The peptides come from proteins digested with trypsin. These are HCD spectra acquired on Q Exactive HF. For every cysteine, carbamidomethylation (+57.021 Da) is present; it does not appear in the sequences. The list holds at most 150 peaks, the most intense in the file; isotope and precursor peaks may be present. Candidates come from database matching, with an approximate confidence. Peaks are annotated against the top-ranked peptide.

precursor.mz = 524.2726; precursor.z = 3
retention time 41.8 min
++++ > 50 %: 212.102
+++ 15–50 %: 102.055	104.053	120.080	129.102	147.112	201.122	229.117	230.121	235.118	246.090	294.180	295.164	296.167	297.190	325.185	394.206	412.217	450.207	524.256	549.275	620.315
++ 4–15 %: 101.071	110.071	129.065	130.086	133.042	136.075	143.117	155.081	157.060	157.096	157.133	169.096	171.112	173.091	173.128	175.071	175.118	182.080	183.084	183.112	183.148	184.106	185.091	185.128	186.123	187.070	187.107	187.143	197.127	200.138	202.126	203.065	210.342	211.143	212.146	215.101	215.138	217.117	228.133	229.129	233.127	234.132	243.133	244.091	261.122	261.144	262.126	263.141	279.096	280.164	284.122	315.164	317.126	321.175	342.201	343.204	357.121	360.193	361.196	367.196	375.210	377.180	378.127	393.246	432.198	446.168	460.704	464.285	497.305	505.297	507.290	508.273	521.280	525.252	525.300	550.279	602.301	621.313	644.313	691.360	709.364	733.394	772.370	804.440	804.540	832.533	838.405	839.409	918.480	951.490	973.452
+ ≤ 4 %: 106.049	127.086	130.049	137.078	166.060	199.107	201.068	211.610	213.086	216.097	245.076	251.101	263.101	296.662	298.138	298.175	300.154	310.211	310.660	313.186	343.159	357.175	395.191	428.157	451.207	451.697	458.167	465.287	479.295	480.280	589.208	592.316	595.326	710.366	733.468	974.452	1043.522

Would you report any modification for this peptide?
No, there is none to report.

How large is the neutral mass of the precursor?
1569.796 Da, obtained as 3 × (m/z − 1.00728).

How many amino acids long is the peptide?
14 residues in total.

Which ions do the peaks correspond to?
147.112: y1 +K
294.180: y2 +F
393.246: y3 +V
197.127: y3++
464.285: y4 +A
595.326: y5 +M
709.364: y6 +N
838.405: y7 +E
951.490: y8 +L
235.118: b2 +PH
450.207: b4 +SQ
549.275: b5 +V
620.315: b6 +A
310.660: b6++
733.394: b7 +L
129.102: y1-H2O
130.086: y1-NH3
432.198: b4-H2O
602.301: b6-H2O
521.280: a5
592.316: a6
315.164: internal SQV
317.126: internal NMA
357.175: internal LEN
446.168: internal ENMA
101.071: imm Q
102.055: imm E
104.053: imm M
110.071: imm H
120.080: imm F
451.207: b4 iso1
465.287: y4 iso1
550.279: b5 iso1
621.313: b6 iso1
710.366: y6 iso1
839.409: y7 iso1

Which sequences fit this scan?
  PHSQVALENMAVFK (0.99)

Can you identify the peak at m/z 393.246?
m/z 393.246 is due to y3, that is, the last 3 residues (VFK), charge 1+.

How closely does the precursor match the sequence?
Theoretical m/z 524.2731; mass error -0.9 ppm.

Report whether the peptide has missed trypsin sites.
None were missed.